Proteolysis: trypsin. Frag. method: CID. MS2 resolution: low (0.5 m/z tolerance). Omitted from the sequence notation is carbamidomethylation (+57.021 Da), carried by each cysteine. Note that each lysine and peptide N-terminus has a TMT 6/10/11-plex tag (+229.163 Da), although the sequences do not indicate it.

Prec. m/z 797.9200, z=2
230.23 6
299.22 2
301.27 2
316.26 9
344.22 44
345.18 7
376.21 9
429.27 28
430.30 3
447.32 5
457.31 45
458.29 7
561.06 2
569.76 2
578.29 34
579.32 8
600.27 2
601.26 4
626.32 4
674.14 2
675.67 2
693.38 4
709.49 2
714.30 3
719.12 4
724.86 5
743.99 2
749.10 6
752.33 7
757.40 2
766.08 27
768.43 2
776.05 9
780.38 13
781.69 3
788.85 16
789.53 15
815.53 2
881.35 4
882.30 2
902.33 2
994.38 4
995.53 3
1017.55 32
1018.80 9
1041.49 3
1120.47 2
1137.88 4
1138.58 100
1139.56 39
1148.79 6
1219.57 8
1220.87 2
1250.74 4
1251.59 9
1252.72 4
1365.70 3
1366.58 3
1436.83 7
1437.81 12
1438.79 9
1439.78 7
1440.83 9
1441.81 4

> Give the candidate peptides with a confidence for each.
NIPCTSDMAK, 99%

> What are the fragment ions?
[(316.26, "a1"), (344.22, "b1"), (376.21, "y1"), (429.27, "a2 or y2-H2O"), (447.32, "y2"), (457.31, "b2"), (458.29, "b2 iso1"), (578.29, "y3"), (579.32, "y3 iso1"), (626.32, "y9 2+"), (693.38, "y4"), (714.30, "b4"), (780.38, "y5"), (788.85, "p-H2O 2+"), (815.53, "b5"), (881.35, "y6"), (882.30, "y6 iso1"), (1017.55, "b7"), (1041.49, "y7"), (1138.58, "y8"), (1139.56, "y8 iso1"), (1219.57, "b9"), (1251.59, "y9"), (1252.72, "y9 iso1")]